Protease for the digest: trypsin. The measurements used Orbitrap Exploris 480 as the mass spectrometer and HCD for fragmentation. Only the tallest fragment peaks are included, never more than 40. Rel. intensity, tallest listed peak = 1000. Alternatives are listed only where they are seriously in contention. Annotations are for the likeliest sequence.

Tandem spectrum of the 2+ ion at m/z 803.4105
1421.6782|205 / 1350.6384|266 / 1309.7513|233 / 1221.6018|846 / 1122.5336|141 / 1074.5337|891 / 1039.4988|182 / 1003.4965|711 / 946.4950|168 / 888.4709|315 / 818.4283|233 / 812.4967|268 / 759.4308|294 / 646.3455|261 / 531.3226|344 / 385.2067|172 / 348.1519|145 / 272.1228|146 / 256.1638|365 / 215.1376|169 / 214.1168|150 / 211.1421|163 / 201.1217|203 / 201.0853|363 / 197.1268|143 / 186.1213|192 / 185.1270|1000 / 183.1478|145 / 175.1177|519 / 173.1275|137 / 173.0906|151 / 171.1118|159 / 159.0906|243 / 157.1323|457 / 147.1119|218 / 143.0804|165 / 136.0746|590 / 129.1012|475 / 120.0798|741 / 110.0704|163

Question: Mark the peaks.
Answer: 185.1270 (b2+) | 1074.5337 (y10+) | 1221.6018 (y11+) | 120.0798 (imm F) | 1003.4965 (y9+) | 175.1177 (y1+) | 157.1323 (a2+) | 256.1638 (b3+) | 201.0853 (internal AE) | 531.3226 (y5+) | 888.4709 (y8+) | 759.4308 (y7+) | 1350.6384 (y12+) | 646.3455 (y6+) | 1421.6782 (y13+) | 201.1217 (internal SL) | 385.2067 (b4+) | 143.0804 (internal AA) | 171.1118 (internal LG) | 173.0906 (internal AE-CO) | 272.1228 (internal AAE) | 348.1519 (internal AEF) | 173.1275 (internal SL-CO)

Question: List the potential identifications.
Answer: LAAEFADELDSLGVR, 99%

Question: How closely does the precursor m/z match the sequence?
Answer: Taking 803.4096 as the calculated m/z, the error equals +1.1 ppm.